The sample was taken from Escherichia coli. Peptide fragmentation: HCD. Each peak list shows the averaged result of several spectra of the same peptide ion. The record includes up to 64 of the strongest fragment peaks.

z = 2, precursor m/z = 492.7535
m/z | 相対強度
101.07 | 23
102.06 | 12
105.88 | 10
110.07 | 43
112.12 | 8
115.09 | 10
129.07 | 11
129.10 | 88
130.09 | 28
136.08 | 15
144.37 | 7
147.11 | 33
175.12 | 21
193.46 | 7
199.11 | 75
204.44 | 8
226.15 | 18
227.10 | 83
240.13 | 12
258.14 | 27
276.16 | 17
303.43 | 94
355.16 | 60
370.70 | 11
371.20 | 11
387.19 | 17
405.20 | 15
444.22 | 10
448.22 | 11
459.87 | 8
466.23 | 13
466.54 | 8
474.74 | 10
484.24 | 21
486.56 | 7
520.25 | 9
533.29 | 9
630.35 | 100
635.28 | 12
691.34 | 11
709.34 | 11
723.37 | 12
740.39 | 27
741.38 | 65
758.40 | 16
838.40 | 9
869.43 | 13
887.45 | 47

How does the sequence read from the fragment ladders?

Taking the precursor at m/z 492.7535 with its charge of 2+, we get a neutral mass of 983.492 Da.

y series from the C-terminal end, starting value H2O + H+ (19.018):
y1 147.11: +128.09 = K
y2 276.16: +129.05 = E
y3 405.20: +129.04 = E
y4 533.29: +128.09 = K
y5 630.35: +97.06 = P
y6 758.40: +128.05 = Q
y7 887.45: +129.05 = E
Spacing between the final y ion and MH+: 97.05 = P

From the N-terminus, the b series, with one proton (1.007) as its origin:
b2 227.10: +226.09 = possibly E + P (order not shown)
b3 355.16: +128.06 = Q
b? 709.34: +354.18 = a gap that this step does not resolve
b? 838.40: +129.06 = E
Step from the last b ion to MH+ less water: 128.09 = K

The spectrum is assigned to PEQPKEEK, calculated mass 983.492 Da.

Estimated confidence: 99%
Annotated peaks:
m/z 630.35: y5
m/z 129.10: y1-H2O
m/z 227.10: b2
m/z 199.11: a2
m/z 741.38: y6-NH3
m/z 355.16: b3
m/z 887.45: y7
m/z 147.11: y1
m/z 130.09: y1-NH3
m/z 740.39: y6-H2O
m/z 258.14: y2-H2O
m/z 101.07: imm. Q
m/z 484.24: parent-NH3^2+
m/z 226.15: int(PK)
m/z 387.19: y3-H2O
m/z 276.16: y2
m/z 758.40: y6
m/z 405.20: y3
m/z 869.43: y7-H2O
m/z 102.06: imm. E
m/z 371.20: y6-NH3^2+
m/z 370.70: y6-H2O^2+
m/z 709.34: b6
m/z 691.34: b6-H2O
m/z 444.22: y7^2+
m/z 838.40: b7
m/z 533.29: y4